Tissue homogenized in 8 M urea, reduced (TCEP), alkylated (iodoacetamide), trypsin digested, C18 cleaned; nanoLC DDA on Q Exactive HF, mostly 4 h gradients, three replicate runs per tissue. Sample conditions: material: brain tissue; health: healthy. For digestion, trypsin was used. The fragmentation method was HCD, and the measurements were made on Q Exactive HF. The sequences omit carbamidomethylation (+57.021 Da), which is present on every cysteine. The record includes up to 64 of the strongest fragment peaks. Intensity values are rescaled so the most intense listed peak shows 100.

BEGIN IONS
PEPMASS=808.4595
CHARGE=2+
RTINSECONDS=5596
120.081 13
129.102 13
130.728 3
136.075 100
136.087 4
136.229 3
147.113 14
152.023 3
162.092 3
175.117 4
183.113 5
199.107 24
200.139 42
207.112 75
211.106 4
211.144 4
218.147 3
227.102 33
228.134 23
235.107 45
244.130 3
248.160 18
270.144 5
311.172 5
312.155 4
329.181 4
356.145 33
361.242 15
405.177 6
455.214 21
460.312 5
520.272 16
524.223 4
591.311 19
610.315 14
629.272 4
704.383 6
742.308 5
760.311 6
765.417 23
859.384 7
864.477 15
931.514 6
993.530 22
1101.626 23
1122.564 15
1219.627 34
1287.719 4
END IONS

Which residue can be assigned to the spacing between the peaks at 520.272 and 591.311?
That is a gap of 71.039, so it matches alanine (A) (residue mass 71.037).

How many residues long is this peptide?
Peptide length = 17 residues.

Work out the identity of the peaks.
147.113	y1
218.147	y2
520.272	y6
591.311	y7
704.383	y8
931.514	y10
1101.626	y12
1287.719	y14
228.134	b2
329.181	b3
129.102	y1-H2O
211.106	b2-NH3
311.172	b3-H2O
312.155	b3-NH3
200.139	a2
244.130	int. SVG

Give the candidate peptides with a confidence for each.
NLTSVGLNLIASGGTAK, secure, 99%
Probable co-eluting peptide: SFYPEEVSSMVLTK, 2+, precursor 808.90. Ions: b2 235.107, y2 248.160, y3 361.242, y4 460.312, y7 765.417, y9 993.530, y10 1122.564, y11 1219.627